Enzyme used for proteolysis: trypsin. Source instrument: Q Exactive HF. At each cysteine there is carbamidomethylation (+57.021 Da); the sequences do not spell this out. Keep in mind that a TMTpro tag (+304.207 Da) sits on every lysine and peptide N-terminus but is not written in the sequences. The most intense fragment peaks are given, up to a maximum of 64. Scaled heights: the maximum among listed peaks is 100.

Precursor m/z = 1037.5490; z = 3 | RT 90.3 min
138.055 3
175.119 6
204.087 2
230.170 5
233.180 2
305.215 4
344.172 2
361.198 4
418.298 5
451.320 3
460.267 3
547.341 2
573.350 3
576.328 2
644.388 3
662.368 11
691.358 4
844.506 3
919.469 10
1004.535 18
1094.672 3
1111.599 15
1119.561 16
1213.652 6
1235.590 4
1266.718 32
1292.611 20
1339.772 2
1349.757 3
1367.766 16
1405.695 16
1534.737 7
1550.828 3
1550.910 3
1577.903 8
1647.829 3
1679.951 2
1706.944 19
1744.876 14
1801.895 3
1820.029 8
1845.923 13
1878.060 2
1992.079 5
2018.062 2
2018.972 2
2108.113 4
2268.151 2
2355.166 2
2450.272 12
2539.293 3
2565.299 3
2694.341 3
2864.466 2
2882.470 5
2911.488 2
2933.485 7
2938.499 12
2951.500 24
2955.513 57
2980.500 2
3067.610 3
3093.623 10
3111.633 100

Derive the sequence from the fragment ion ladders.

A neutral mass of 3109.625 Da follows from the precursor at m/z 1037.5490 with charge 3+.

The y ions, taken from the C-terminus, build up from water plus a proton (19.018):
y1 175.119: +156.101 = R
y2 361.198: +186.079 = W
y3 460.267: +99.069 = V
y4 573.350: +113.083 = L/I
y5 644.388: +71.038 = A
y7 844.506: +200.118 = maybe L/I + S, or T + V; order not shown
y8 1004.535: +160.029 = C(+57.02)
y9 1119.561: +115.026 = D
Step from the last y ion to MH+: 1991.07 = a gap of unknown composition

b series read N-terminus first; origin at a proton (1.007):
b1 418.298: +417.291 = L/I with the terminal +304.21
b2 547.341: +129.043 = E
b3 662.368: +115.027 = D
b4 1094.672: +432.304 = K(+304.21)
b6 1266.718: +172.046 = maybe D + G; order not shown
b7 1367.766: +101.048 = T
b9 1577.903: +210.137 = maybe L/I + P; order not shown
b10 1706.944: +129.041 = E
b11 1820.029: +113.085 = L/I
b13 1992.079: +172.050 = maybe D + G; order not shown

So far the sequence reads LEDK<172.046>T<210.137>EL<172.050>DC<200.118>ALVWR, with masses in place of the unread parts. L stands for leucine or isoleucine, which have the same mass.

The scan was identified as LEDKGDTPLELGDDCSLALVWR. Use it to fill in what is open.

172.046 Da is GD, whose residues add up to 172.048.
210.137 Da is PL, whose residues add up to 210.137.
172.050 Da is GD, whose residues add up to 172.048.
200.118 Da is SL, whose residues add up to 200.116.
Its calculated mass is 3109.625 Da, and the precursor gives 3109.625.

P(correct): 99%
Ions assigned:
b6: 1266.718
b10: 1706.944
y8: 1004.535
y9: 1119.561
b7: 1367.766
b3: 662.368
b11: 1820.029
b9: 1577.903
y1: 175.119
b1: 418.298
b13: 1992.079
whole tag: 305.215
y2: 361.198
y5: 644.388
b7-H2O: 1349.757
y3: 460.267
b4: 1094.672
y4: 573.350
y7: 844.506
a7: 1339.772
b2: 547.341
y2-NH3: 344.172